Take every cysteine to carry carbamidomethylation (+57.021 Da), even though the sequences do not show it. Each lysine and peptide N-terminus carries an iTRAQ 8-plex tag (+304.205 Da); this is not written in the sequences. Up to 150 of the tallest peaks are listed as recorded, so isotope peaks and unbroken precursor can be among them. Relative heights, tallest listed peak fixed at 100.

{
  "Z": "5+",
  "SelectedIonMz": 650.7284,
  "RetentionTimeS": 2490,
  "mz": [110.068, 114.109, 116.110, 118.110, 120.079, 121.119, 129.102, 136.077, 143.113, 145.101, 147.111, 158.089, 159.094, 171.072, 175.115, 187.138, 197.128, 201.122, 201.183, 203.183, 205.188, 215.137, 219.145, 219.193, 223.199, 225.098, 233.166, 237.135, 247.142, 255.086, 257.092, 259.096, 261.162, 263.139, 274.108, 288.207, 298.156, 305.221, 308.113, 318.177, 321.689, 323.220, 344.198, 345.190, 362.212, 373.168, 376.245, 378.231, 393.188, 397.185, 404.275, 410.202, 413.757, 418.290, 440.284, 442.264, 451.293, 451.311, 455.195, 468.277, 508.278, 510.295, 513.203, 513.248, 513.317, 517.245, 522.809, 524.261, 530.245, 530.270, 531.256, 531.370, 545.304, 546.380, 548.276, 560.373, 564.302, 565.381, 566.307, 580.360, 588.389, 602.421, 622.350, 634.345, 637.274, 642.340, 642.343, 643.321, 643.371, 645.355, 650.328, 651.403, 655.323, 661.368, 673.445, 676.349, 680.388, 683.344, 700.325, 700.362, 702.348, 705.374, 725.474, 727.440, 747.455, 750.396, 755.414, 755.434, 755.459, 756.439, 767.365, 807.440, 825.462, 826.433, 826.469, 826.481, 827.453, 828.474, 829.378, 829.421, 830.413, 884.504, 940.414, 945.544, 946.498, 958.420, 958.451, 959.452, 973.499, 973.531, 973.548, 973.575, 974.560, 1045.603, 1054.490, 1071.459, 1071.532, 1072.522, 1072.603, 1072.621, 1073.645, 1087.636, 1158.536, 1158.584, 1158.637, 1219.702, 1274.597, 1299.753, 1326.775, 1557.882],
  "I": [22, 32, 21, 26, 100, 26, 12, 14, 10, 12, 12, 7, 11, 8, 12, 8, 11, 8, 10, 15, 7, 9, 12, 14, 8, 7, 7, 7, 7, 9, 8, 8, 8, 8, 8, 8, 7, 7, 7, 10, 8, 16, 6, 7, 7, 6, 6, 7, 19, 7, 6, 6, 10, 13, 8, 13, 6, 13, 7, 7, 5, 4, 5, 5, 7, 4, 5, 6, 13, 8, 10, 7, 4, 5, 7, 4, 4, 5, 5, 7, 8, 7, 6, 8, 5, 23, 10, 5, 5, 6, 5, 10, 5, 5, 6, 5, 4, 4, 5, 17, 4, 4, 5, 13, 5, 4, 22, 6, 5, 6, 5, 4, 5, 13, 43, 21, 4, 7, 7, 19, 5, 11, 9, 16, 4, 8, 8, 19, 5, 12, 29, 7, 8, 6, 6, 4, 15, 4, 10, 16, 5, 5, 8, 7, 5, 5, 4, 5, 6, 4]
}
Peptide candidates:
1. HAELAFVFLTDGVTGNDSLEEAVHSMR: 0.99
Modified residues: only the fixed ones | Chemical formula: C135[13C]7H221N38[15N]O46S | Explained intensity: 29% | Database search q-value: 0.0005 | Source protein: VWFA domain-containing protein (COL6A2, A0ABI8AFK9) | Residues: 930-956 | Organism: Felis catus | Neutral mass: 3248.606 Da | Residues whose order the peaks leave open: F8-L9, T10-D17, A22-V23, S25-M26
Annotated peaks: 110.068 [imm H], 114.109 [tag reporter], 116.110 [tag reporter], 118.110 [tag reporter], 121.119 [tag reporter], 175.115 [y1], 373.168 [TDGV internal], 393.188 [y3], 442.264 [b1], 513.317 [b2], 530.245 [y4], 642.343 [b3], 700.362 [y6], 727.440 [a4], 755.434 [b4], 826.469 [b5], 940.414 [y8-H2O], 945.544 [a6], 958.451 [y8], 959.452 [y18++], 973.548 [b6], 974.560 [b6 iso1], 1054.490 [y9-NH3], 1071.532 [y9], 1072.603 [b7], 1158.536 [y10]

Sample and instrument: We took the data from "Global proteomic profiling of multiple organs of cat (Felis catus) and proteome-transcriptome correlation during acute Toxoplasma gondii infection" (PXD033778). Sample organism: Felis catus. Conditions of this sample: time: 7 days post-infection. Digested with trypsin. The measurements were made on TripleTOF 5600.